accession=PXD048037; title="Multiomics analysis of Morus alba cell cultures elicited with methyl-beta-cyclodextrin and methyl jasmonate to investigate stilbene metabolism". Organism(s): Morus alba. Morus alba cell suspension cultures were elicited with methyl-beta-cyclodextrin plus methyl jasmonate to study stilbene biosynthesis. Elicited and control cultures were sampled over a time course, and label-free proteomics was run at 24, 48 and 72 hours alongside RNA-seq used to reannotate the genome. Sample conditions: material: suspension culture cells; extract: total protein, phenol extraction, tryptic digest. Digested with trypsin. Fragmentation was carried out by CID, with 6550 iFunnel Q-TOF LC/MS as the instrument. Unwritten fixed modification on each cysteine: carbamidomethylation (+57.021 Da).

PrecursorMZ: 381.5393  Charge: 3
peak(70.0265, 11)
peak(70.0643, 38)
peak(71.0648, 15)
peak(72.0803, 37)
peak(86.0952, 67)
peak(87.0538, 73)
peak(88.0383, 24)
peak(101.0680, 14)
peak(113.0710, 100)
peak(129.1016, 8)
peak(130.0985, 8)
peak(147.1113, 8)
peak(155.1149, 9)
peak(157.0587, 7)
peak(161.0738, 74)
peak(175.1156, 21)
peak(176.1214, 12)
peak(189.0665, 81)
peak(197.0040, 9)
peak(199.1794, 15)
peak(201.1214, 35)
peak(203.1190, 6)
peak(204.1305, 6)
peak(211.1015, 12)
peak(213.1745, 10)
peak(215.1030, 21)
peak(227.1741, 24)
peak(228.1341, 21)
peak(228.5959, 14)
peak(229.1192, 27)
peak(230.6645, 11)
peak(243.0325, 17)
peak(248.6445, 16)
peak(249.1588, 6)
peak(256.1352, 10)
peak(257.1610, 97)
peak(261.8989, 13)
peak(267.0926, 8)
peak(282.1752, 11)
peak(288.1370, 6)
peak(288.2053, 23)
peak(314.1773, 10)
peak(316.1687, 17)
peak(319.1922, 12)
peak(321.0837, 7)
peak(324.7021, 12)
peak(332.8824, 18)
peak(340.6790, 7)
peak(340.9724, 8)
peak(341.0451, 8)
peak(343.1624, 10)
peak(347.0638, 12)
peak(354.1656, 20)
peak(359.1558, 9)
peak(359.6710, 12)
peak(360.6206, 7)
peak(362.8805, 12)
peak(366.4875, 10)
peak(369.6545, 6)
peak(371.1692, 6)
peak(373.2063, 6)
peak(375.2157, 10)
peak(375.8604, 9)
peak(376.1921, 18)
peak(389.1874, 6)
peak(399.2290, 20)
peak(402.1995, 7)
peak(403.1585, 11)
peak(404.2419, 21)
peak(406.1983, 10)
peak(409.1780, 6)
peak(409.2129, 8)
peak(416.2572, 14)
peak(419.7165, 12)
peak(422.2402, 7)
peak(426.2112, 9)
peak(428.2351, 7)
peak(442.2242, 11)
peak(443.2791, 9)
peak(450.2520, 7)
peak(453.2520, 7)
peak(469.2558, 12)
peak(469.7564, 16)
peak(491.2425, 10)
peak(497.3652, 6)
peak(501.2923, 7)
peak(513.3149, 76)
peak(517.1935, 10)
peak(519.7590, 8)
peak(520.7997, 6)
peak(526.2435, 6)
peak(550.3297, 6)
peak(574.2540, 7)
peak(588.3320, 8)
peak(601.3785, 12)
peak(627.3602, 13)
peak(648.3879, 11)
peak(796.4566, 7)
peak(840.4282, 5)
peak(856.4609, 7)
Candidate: GMVDLNPQLR (high, 99%)
Chemical formula: C48H83N15O15S
Bonds covered: 8 of 9
Neutral mass: 1141.596 Da
Order taken from the database: G1-M2
Annotation:
70.0643	immonium P
72.0803	immonium V
86.0952	immonium L/I
87.0538	immonium N
88.0383	immonium D
161.0738	a2+
175.1156	y1+
189.0665	b2+
248.6445	y4-NH3++
257.1610	y4++
288.1370	b3+
288.2053	y2+
314.1773	y5++
375.8604	p-NH3+++
399.2290	y3-NH3+
403.1585	b4+
416.2572	y3+
419.7165	y7-NH3++
428.2351	y7++
442.2242	VDLN internal
469.2558	y8-NH3++
513.3149	y4+
627.3602	y5+